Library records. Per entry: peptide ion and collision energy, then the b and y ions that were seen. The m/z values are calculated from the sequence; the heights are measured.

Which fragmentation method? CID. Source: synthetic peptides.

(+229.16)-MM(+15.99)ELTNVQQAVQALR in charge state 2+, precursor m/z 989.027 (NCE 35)
{913.521, 100}(y(8)) {965.463, 100}(b(6)) {1126.633, 50}(y(10)) {1227.680, 100}(y(11)) {1340.765, 100}(y(12))

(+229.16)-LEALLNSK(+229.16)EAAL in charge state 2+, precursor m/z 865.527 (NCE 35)
{343.254, 8}(b(1)) {472.297, 20}(b(2)) {543.334, 18}(b(3)) {656.418, 26}(b(4)) {664.421, 19}(b(8)^2)
{728.942, 59}(b(9)^2) {760.477, 6}(y(5)) {764.461, 79}(b(10)^2) {769.502, 18}(b(5)) {799.980, 100}(b(11)^2)
{847.509, 15}(y(6)) {883.545, 9}(b(6)) {961.552, 23}(y(7)) {970.577, 4}(b(7)) {1074.636, 25}(y(8))
{1187.720, 14}(y(9)) {1258.757, 19}(y(10)) {1387.799, 15}(y(11))

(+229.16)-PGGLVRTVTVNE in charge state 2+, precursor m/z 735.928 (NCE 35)
{262.103, 4}(y(2)) {361.172, 1}(y(3)) {384.244, 4}(b(2)) {405.263, 6}(b(6)^2) {441.266, 6}(b(3))
{455.787, 4}(b(7)^2) {462.219, 1}(y(4)) {505.321, 6}(b(8)^2) {515.798, 1}(y(9)^2) {544.309, 2}(y(10)^2)
{554.350, 11}(b(4)) {555.845, 21}(b(9)^2) {572.820, 1}(y(11)^2) {605.379, 17}(b(10)^2) {653.418, 20}(b(5))
{662.336, 100}(y(6)) {809.519, 3}(b(6)) {818.437, 6}(y(7)) {910.567, 2}(b(7)) {917.505, 6}(y(8))
{1009.636, 6}(b(8)) {1030.589, 3}(y(9)) {1087.611, 5}(y(10)) {1110.683, 5}(b(9)) {1144.632, 7}(y(11))
{1209.752, 8}(b(10))

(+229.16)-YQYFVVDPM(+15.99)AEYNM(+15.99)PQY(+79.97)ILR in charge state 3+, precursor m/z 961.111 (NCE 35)
{288.203, 2}(y(2)) {401.287, 5}(y(3)) {435.218, 1}(y(6)^2) {508.735, 2}(y(7)^2) {521.292, 1}(b(2))
{565.757, 3}(y(8)^2) {644.317, 5}(y(4)) {647.289, 11}(y(9)^2) {684.355, 4}(b(3)) {711.810, 5}(y(10)^2)
{747.328, 5}(y(11)^2) {772.375, 2}(y(5)) {820.846, 2}(y(12)^2) {831.424, 8}(b(4)) {869.428, 100}(y(6))
{926.886, 17}(y(14)^2) {930.492, 26}(b(5)) {976.420, 2}(y(15)^2) {1016.464, 16}(y(7)) {1025.954, 5}(y(16)^2)
{1029.561, 37}(b(6)) {1099.489, 2}(y(17)^2) {1130.506, 16}(y(8)) {1144.588, 46}(b(7)) {1181.020, 1}(y(18)^2)
{1241.640, 8}(b(8)) {1293.570, 10}(y(9)) {1388.676, 5}(b(9)) {1422.612, 2}(y(10)) {1459.713, 4}(b(10))
{1493.649, 1}(y(11)) {1588.755, 6}(b(11)) {1737.738, 1}(y(13)) {1751.819, 3}(b(12)) {1865.862, 1}(b(13))